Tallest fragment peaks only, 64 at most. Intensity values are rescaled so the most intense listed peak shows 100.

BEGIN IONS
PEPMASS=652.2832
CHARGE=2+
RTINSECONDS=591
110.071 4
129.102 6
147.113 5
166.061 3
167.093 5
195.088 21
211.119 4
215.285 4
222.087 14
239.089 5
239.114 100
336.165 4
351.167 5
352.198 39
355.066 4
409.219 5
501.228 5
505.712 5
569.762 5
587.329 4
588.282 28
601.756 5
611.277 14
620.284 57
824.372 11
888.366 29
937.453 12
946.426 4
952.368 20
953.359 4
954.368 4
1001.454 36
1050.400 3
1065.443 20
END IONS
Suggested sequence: THLGHEM(+15.99)MGM(+15.99)K
Estimated confidence: 60%
Not ruled out: THLGHEMM(+15.99)GM(+15.99)K [35%]
From protein: Uncharacterized protein (A0A7M7TCF4); Observed mass: 1302.552 Da
Peak annotations under the best match: H immonium = 110.071, y1-H2O+ = 129.102, y1+ = 147.113, internal-GH-CO = 167.093, internal-GH = 195.088, a2+ = 211.119, b2+ = 239.114, y3+ = 351.167, b3+ = 352.198, b4+ = 409.219, b9++ = 505.712, y10-CH4SO++ = 569.762, y10++ = 601.756, precursor-CH4SO++ = 620.284, y8-CH4SO+ = 888.366, y8+ = 952.368, y9-CH4SO+ = 1001.454, y9+ = 1065.443

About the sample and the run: The sample originates from Nasonia vitripennis. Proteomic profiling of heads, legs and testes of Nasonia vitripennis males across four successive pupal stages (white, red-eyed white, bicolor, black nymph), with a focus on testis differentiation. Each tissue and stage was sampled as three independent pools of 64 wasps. The sample was digested using trypsin. Spectra from Q Exactive HF.